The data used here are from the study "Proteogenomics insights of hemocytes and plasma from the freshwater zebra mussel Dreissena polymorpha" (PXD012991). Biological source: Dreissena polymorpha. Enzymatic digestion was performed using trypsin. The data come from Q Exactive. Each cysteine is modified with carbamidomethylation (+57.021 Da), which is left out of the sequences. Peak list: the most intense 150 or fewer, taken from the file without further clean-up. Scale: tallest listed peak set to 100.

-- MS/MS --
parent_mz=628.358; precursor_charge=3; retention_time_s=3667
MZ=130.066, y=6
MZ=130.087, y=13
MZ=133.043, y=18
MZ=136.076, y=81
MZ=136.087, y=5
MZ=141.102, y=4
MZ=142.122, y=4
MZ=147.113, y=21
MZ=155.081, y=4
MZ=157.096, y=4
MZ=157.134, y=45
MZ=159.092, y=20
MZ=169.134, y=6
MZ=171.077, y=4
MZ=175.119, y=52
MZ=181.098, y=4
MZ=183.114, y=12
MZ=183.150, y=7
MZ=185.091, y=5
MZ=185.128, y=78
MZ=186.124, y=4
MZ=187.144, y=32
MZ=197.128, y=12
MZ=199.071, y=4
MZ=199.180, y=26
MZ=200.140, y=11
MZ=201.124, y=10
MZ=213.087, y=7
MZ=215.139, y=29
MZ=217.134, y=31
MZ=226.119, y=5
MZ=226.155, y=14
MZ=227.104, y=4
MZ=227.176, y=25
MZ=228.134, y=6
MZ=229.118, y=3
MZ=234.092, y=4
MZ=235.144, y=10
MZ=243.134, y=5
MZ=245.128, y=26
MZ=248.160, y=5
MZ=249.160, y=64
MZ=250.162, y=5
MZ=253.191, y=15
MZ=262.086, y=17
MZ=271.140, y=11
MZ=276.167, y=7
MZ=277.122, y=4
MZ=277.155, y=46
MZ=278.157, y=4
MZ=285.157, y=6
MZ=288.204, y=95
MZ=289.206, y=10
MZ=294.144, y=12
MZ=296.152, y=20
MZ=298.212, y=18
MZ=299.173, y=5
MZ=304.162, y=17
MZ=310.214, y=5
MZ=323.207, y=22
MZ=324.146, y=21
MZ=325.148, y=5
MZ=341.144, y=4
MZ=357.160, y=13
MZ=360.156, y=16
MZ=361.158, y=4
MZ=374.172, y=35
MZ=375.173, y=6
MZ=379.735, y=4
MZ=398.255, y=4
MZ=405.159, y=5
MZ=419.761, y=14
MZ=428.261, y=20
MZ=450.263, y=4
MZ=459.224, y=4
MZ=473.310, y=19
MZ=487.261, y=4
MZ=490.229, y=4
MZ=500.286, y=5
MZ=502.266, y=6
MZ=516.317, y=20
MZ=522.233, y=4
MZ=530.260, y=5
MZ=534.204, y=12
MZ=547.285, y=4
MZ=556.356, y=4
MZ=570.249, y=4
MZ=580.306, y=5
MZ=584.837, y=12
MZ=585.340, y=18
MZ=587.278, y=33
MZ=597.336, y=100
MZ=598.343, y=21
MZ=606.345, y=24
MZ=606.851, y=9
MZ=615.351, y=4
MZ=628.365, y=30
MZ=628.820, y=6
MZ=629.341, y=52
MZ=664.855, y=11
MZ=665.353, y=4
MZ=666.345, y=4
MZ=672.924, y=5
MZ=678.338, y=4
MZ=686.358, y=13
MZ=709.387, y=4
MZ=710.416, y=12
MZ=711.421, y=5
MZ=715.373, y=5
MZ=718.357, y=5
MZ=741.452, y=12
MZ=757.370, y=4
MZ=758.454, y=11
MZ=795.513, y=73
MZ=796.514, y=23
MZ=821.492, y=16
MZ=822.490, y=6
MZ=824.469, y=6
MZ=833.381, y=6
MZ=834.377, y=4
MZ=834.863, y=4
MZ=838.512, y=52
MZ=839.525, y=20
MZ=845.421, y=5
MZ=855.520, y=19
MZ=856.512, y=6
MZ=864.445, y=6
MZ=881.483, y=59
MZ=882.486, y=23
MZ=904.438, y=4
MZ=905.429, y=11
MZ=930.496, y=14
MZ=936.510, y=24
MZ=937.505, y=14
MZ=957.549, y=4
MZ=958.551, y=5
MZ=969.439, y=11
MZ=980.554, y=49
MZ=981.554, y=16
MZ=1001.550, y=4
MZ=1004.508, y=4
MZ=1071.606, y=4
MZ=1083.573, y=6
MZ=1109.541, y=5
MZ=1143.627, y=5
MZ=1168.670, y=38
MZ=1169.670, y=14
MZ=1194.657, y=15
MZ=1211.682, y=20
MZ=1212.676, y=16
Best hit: not identified